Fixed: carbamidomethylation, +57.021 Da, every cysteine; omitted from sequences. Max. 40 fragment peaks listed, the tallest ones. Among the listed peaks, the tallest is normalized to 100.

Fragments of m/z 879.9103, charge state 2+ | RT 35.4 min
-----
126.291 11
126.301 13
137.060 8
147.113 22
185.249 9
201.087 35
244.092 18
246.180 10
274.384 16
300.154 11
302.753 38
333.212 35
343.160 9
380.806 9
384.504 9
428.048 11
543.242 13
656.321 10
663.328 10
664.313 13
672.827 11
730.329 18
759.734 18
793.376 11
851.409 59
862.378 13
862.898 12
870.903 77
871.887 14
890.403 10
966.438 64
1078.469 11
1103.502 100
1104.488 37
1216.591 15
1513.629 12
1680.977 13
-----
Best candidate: EAVDQLHDSTNSESVK [high, 99%]
PTMs: none | Molecular formula: C71H115N21O31 | Theoretical neutral mass: 1757.8068 Da | Intensity explained: 71% | Cleavages seen: 11 of 15 | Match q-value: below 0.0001 | Protein match: mannose-6-phosphate isomerase (Mpi, Q9VH77) | Protein positions: 150-165 | Measured neutral mass: 1757.806 Da | Stretches of unproven order: E1-A2, S9-T10, N11-E13
Explained peaks:
mz,ion
147.113,y1
201.087,b2
244.092,internal DQ
246.180,y2
300.154,b3
333.212,y3
343.160,internal VDQ
543.242,b5
656.321,b6
663.328,y6
664.313,y12-17^2
672.827,y12^2
730.329,y13^2
793.376,b7
851.409,y8
870.903,parent-18^2
890.403,b8-18
966.438,y9
1078.469,b10-18
1103.502,y10
1216.591,y11
1513.629,b14

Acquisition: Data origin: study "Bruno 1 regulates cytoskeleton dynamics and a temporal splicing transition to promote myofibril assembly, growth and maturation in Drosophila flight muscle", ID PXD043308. Source species: Drosophila melanogaster. Conditions of this sample: material: flight muscle. Proteins were subjected to digestion with trypsin. Run on Q Exactive HF, fragmented with HCD.